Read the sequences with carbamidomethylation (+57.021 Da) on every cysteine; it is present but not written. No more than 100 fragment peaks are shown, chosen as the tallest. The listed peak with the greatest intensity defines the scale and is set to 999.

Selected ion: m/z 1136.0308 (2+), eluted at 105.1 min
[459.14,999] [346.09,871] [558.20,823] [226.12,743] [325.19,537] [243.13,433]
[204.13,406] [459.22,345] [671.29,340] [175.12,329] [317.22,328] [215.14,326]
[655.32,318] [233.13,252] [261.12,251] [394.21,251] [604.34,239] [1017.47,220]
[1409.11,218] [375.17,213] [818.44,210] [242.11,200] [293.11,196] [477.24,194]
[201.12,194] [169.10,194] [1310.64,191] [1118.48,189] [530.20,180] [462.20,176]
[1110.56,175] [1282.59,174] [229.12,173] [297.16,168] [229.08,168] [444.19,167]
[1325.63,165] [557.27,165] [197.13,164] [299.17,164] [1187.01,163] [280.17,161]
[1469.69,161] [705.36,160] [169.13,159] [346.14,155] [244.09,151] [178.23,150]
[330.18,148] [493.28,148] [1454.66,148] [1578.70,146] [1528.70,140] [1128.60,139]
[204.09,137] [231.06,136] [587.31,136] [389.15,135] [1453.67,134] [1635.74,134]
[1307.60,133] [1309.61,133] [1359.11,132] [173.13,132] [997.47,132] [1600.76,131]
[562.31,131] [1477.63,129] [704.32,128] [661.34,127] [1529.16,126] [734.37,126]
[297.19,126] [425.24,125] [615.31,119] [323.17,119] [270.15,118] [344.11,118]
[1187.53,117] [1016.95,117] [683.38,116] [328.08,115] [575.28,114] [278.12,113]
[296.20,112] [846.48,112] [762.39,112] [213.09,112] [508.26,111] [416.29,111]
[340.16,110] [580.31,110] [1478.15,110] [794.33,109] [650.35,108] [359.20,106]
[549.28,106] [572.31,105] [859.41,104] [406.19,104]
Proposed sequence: [+42.0106]-ADDDVLFEDVYELCEVIGK (very high, 99%)
PTMs: acetylation on the N-terminus | Formula: C100H151N21O37S | Precursor error: +7.5 ppm | Bond coverage: 11 of 18 | From protein: Peripheral plasma membrane protein CASK (Cask, O70589) | Protein positions: 2-20 | Organism: Mus musculus | Measured neutral mass: 2270.047 Da
Labelled peaks:
204.13	y2
317.22	y3
416.29	y4
705.36	y6
818.44	y7
1110.56	y9
1600.76	y13
229.08	b2
344.11	b3
459.14	b4
558.20	b5
671.29	b6
346.09	DDD internal
389.15	CEV internal
406.19	YEL internal

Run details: The biological material was derived from Mus musculus. Sample details: strain: C57; material: sensorimotor cortex homogenate; treatment: monomeric alpha-synuclein (control); time: 3 months post-injection; extract: phosphopeptide enrichment (PolyMAC). Protein digestion was performed with trypsin. Mass spectrometer: Orbitrap Fusion Lumos. Fragmentation method: HCD.